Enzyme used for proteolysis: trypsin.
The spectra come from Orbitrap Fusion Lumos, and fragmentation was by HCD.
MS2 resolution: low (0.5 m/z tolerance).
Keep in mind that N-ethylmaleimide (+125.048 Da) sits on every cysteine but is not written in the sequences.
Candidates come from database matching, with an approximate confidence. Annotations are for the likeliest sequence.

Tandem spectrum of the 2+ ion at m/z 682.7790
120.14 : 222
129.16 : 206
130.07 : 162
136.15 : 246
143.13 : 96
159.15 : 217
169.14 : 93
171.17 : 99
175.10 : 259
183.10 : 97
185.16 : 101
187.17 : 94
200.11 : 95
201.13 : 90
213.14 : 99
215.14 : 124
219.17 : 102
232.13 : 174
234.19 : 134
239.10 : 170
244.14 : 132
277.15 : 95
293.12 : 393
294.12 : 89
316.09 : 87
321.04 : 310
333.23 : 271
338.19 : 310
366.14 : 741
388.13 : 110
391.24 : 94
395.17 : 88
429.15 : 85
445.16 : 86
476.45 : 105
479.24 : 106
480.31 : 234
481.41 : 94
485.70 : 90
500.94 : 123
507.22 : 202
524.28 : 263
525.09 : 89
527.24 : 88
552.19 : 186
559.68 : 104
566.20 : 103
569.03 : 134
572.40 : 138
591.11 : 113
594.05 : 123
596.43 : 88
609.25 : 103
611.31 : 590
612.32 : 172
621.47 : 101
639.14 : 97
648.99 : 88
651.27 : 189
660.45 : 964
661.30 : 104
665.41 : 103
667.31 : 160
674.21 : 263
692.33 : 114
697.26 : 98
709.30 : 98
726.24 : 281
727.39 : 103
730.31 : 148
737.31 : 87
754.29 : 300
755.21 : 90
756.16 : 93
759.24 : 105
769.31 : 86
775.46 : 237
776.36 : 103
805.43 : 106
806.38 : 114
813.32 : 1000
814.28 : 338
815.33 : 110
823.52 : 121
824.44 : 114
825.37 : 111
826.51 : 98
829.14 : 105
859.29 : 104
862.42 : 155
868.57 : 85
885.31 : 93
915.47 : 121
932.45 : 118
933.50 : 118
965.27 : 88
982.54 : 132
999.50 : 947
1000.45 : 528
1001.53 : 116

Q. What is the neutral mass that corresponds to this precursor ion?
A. 1363.543 Da, obtained as 2 × (m/z − 1.00728).

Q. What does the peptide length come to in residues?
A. 10 residues.

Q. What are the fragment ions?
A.
m/z 175.10: y1 +R
m/z 232.13: y2 +G
m/z 333.23: y3 +T
m/z 480.31: y4 +F
m/z 611.31: y5 +M
m/z 813.32: y7 +SD
m/z 999.50: y8 +W
m/z 366.14: b2 +CH
m/z 552.19: b3 +W
m/z 754.29: b5 +SD
m/z 885.31: b6 +M
m/z 215.14: y2-NH3
m/z 709.30: y6-NH3
m/z 338.19: a2
m/z 524.28: a3
m/z 120.14: immonium F
m/z 159.15: immonium W
m/z 481.41: y4 iso1
m/z 612.32: y5 iso1
m/z 755.21: b5 iso1
m/z 814.28: y7 iso1
m/z 1000.45: y8 iso1

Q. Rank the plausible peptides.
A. CHWSDMFTGR
Estimated confidence: very high

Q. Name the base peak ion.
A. Ion: y7. m/z: 813.32. Corresponds to the last 7 residues (SDMFTGR), charge 1+.

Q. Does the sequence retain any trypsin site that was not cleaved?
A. No site was missed.

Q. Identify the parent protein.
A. Ran GTPase-activating protein 1 (RANGAP1, P46060, Homo sapiens), residues 82 to 91 (shared; other genes: 1).